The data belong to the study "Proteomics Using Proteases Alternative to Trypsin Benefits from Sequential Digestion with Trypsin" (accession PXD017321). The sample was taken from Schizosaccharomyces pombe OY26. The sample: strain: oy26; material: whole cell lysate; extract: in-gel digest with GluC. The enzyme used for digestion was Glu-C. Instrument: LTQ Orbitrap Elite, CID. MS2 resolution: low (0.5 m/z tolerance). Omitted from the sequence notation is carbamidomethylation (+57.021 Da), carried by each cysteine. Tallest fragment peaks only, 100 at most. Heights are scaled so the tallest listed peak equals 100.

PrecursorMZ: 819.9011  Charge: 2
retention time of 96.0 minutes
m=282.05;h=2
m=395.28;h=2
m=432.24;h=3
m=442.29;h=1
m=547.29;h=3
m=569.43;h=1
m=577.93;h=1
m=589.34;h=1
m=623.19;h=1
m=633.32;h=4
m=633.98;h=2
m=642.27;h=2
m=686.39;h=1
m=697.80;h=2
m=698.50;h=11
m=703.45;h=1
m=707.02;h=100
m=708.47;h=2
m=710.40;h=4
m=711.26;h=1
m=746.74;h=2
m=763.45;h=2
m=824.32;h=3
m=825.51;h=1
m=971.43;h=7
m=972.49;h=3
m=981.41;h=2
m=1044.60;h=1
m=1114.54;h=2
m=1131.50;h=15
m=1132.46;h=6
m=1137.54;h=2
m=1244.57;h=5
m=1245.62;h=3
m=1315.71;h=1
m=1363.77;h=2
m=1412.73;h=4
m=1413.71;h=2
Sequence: LLPAICFNYDRQE (prob. 0.99)
Modified residues: only the fixed ones
Precursor mass error: +0.3 ppm
Explained intensity: 80%
Source protein: Uncharacterized helicase C694.02 (SPAC694.02, Q9P7T8)
Taxon: Schizosaccharomyces pombe
Observed mass: 1637.788 Da
Order not shown by the fragments: P3-A4, Q12-E13
Peaks accounted for: {"b(4)": 395.28, "y(3)": 432.24, "y(4)": 547.29, "y(11)-H2O^2": 697.80, "y(11)^2": 707.02, "y(5)": 710.40, "y(5) isotope": 711.26, "y(6)": 824.32, "y(6) isotope": 825.51, "y(7)": 971.43, "y(7) isotope": 972.49, "y(8)": 1131.50, "y(8) isotope": 1132.46, "y(9)": 1244.57, "y(9) isotope": 1245.62, "b(11)": 1363.77, "y(11)": 1412.73, "y(11) isotope": 1413.71}